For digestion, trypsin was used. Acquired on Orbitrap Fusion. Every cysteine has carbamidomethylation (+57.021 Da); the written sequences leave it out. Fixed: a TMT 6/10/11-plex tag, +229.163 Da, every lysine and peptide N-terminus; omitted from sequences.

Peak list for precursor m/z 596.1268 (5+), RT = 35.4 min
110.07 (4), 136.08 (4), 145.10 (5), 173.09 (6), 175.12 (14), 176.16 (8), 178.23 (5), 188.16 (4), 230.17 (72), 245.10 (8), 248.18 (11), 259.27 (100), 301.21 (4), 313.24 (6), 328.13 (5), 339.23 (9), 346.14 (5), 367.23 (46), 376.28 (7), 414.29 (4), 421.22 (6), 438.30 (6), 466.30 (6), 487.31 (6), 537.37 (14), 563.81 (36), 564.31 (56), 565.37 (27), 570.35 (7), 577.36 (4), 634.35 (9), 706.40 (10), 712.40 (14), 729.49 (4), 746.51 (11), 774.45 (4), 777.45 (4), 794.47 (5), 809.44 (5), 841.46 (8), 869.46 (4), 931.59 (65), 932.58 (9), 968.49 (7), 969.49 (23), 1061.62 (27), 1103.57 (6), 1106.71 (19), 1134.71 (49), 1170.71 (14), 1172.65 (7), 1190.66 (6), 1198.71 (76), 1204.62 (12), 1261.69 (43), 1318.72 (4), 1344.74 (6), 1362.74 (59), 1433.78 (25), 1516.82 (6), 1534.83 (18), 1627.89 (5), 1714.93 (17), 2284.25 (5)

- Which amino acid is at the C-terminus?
  Arginine, symbol R.

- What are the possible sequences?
  HVVM(ox)EKPM(ox)TATAEEGETLKR
Reliability: 0.99

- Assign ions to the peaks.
  y1 (175.12) | y4 (746.51) | y6 (932.58) | y7 (1061.62) | y8 (1190.66) | y9 (1261.69) | y10 (1362.74) | y11 (1433.78) | y12 (1534.83) | b1 (367.23) | b2 (466.30) | b3 (565.37) | b4 (712.40) | b5^2+ (421.22) | b6 (1198.71) | y4-NH3 (729.49) | y8-H2O (1172.65) | y10-H2O (1344.74) | y12-H2O (1516.82) | y14-CH4SO (1714.93) | b5-CH4SO (777.45) | b6-CH4SO (1134.71) | a1 (339.23) | a2 (438.30) | a3 (537.37) | a6 (1170.71) | int. TA-CO (145.10) | int. TA (173.09) | int. PM(ox) (245.10) | int. PM(ox)T-H2O (328.13) | int. PM(ox)T (346.14) | int. EK (487.31) | int. M(ox)EK (634.35) | imm. H (110.07) | intact tag (230.17)

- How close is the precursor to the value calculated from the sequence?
  -1.8 ppm, based on a calculated m/z of 596.1278.

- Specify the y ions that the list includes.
  y1, y4, y6, y7, y8, y9, y10, y11 and y12.

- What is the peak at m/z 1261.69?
  The signal at m/z 1261.69 is annotated y9: the last 9 residues (AEEGETLKR), charge 1+.

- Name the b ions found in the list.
  b1, b2, b3, b4, b5 and b6.